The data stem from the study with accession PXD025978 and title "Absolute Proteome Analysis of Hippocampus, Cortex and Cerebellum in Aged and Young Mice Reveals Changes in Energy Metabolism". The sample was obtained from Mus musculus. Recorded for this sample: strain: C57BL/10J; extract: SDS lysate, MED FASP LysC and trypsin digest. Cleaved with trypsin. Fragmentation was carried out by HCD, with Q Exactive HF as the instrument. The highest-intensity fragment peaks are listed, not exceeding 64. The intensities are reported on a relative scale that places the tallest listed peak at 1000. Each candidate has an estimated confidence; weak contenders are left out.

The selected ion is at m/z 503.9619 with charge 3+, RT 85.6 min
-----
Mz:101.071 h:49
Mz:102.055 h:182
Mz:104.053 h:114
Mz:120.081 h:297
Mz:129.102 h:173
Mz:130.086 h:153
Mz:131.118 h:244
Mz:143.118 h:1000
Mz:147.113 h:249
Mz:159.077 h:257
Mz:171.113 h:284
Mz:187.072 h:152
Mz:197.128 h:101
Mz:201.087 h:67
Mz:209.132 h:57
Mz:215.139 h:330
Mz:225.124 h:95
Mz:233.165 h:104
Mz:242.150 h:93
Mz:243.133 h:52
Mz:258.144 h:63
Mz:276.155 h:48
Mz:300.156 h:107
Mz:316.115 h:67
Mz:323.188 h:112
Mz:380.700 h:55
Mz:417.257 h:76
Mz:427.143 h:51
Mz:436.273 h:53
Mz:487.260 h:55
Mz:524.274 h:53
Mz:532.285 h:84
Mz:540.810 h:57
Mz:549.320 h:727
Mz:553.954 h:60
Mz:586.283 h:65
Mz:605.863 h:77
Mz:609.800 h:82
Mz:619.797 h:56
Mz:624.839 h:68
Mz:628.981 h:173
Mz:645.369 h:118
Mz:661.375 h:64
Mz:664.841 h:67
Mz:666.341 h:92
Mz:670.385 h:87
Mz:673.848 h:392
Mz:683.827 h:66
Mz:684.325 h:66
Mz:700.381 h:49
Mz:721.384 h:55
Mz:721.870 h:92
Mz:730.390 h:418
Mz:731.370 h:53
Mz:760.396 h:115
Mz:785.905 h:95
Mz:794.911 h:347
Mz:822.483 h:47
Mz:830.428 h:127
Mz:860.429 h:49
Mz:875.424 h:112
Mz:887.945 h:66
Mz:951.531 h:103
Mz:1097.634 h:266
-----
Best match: GIEIPEVRLNLEK
Estimated probability: 99%
Calculated monoisotopic mass: 1508.8562 Da; Precursor error: +5.0 ppm; Intensity explained: 39%; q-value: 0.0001; Protein: Dihydrolipoyl dehydrogenase, mitochondrial (Dld, O08749); Residues: 110-122; Protein's organism: Mus musculus; Order taken from the database: G1-I2, P5-E6, V7-L11
Assigned peaks: y1 147.11, y2 276.16, y7++ 436.27, y9 1097.63, y9++ 549.32, y10++ 605.86, y11++ 670.39, b2 171.11, b3 300.16, y1-H2O 129.10, y1-NH3 130.09, y2-H2O 258.14, y9-NH3++ 540.81, y11-H2O++ 661.38, a2 143.12, imm E 102.06
Probable second peptide in the scan: LQDAEIARLMDDLDRNK, charge 4, m/z 504.76; its peaks: b2 242.15, y3 417.26, y4 532.29, y5 645.37, y6 760.40, y7 875.42